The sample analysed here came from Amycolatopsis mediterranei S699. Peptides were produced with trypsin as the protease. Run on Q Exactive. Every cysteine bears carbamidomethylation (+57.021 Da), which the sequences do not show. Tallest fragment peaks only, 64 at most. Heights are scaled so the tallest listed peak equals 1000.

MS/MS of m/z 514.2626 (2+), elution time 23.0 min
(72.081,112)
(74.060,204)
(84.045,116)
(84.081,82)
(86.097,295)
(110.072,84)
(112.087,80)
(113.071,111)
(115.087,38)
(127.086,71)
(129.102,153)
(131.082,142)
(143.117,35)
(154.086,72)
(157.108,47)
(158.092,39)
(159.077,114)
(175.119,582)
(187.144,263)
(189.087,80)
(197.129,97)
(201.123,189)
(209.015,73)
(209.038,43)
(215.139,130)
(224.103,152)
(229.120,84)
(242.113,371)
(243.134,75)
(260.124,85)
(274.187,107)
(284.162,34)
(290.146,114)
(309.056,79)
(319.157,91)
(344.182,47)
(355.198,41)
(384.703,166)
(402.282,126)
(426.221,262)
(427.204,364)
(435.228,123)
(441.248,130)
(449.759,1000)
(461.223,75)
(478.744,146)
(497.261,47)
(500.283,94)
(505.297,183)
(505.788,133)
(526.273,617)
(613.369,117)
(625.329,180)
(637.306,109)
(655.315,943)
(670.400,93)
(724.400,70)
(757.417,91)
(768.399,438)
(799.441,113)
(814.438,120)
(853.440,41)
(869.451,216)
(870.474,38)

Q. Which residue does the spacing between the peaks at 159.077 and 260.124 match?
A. That is a gap of 101.047, so it matches threonine (T) (residue mass 101.048).

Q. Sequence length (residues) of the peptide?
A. The peptide has 9 residues.

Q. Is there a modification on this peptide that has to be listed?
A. No, there is none to report.

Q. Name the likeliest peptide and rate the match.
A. ASTLEVHDR (confidence 0.99)

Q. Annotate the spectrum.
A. 175.119 is y1, 290.146 is y2, 427.204 is y3, 526.273 is y4, 655.315 is y5, 768.399 is y6, 384.703 is y6^2, 869.451 is y7, 435.228 is y7^2, 478.744 is y8^2, 159.077 is b2, 260.124 is b3, 157.108 is y1-18, 158.092 is y1-17, 637.306 is y5-18, 319.157 is y5-18^2, 426.221 is y7-18^2, 242.113 is b3-18, 355.198 is b4-18, 131.082 is a2, 187.144 is internal TL-28, 189.087 is internal ST, 197.129 is internal TL-18, 201.123 is internal EV-28, 215.139 is internal TL, 229.120 is internal EV, 243.134 is internal LE, 344.182 is internal TLE, 72.081 is imm(V), 74.060 is imm(T), 84.045 is imm(E-18), 86.097 is imm(L/I), 110.072 is imm(H), 112.087 is imm(R-17)
Probably mixed in: RLPEEVRK (2+, m/z 513.81): 402.282 is y3, 625.329 is b5, 724.400 is b6, 757.417 is y6